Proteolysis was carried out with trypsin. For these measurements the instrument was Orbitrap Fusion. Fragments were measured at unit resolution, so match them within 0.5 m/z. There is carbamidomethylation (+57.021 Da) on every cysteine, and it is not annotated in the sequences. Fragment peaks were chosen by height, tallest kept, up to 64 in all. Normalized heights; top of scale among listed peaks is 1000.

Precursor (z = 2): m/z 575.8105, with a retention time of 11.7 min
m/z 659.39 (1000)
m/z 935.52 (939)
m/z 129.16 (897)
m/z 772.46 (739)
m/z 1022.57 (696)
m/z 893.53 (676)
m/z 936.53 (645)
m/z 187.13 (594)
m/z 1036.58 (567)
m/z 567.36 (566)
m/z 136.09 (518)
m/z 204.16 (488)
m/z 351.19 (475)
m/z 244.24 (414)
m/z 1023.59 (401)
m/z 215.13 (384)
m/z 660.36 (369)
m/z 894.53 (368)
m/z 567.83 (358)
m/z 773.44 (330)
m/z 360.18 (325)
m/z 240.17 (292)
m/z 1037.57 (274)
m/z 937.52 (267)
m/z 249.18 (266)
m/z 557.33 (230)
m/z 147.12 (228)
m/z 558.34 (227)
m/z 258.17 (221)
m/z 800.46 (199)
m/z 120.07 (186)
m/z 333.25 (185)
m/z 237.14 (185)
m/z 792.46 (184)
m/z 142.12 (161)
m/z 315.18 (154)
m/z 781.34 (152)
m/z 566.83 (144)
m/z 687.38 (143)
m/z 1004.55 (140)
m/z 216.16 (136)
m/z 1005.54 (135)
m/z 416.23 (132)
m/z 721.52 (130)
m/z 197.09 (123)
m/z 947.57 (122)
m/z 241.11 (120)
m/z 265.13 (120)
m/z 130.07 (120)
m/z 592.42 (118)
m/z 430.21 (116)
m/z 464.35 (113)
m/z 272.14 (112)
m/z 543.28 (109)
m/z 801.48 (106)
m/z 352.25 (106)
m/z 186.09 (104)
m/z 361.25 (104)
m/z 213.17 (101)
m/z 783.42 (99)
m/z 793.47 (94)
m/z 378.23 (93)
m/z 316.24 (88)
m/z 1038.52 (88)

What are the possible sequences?
KETAEQIFGK
Assignment confidence: almost certain
Not ruled out: none

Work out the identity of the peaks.
immonium F 120.07
y1-H2O 129.16
y1 147.12
y2-H2O 186.09
y2 204.16
b2-H2O 240.17
b2 258.17
y3-H2O 333.25
y3 351.19
y3 isotope 352.25
b4 430.21
y4 464.35
p-H2O^2+ 566.83
y5 592.42
b6 687.38
y6 721.52
b7-NH3 783.42
y7 792.46
y7 isotope 793.47
b7 800.46
b7 isotope 801.48
y8 893.53
y8 isotope 894.53
b8 947.57
b9 1004.55
y9 1022.57
y9 isotope 1023.59